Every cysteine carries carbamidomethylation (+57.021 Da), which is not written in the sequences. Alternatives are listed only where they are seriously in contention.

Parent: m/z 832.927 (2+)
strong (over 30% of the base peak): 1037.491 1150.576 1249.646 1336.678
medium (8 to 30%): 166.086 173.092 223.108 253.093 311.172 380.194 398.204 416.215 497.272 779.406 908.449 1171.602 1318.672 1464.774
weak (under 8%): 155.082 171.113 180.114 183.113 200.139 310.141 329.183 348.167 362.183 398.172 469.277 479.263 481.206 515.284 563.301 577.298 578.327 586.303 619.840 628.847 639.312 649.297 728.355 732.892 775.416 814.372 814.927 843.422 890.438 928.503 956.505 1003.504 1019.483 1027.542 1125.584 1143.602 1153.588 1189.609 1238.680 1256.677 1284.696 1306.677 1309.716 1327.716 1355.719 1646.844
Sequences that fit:
- EAKSVIEEREIASGF: near certain
Modified residues: none
Theoretical neutral mass: 1663.8417 Da
Intensity explained: 77%
Bond coverage: 11 of 14
From protein: U1 small nuclear ribonucleoprotein 70 kDa (rnp-7, Q09584)
Position in protein: 204-218
Taxon: Caenorhabditis elegans
Neutral mass: 1663.839 Da
Termini: one end was not made by the enzyme
Order not fixed by the main ion series: E1-A2, R9-E10, I11-A12
What each peak is: 166.086 y1; 173.092 a2; 200.139 int. AK; 223.108 y2; 310.141 y3; 311.172 b3-H2O; 329.183 b3; 398.204 b4-H2O; 416.215 b4; 497.272 b5-H2O; 515.284 b5; 577.298 b10-H2O^2; 586.303 b10^2; 732.892 y13^2; 779.406 y7; 890.438 y8-H2O; 908.449 y8; 1019.483 y9-H2O; 1037.491 y9; 1143.602 a10; 1150.576 y10; 1153.588 b10-H2O; 1171.602 b10; 1249.646 y11; 1318.672 y12-H2O; 1327.716 a12; 1336.678 y12; 1355.719 b12; 1464.774 y13

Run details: This one is from Caenorhabditis elegans. Conditions of this sample: strain: syp-4::ha(ie29); gfp::cosa-1(meIs8); genotype: HA-tagged SYP-4, GFP-tagged COSA-1; material: meiotic nuclei from germline; time: young adult (48 hours after L1); medium: peptone-enriched nematode growth medium with E. coli OP50; treatment: bait: anti-HA antibody (SYP-4::HA); extract: anti-HA immunoprecipitation, in-gel digestion. The digestion used chymotrypsin.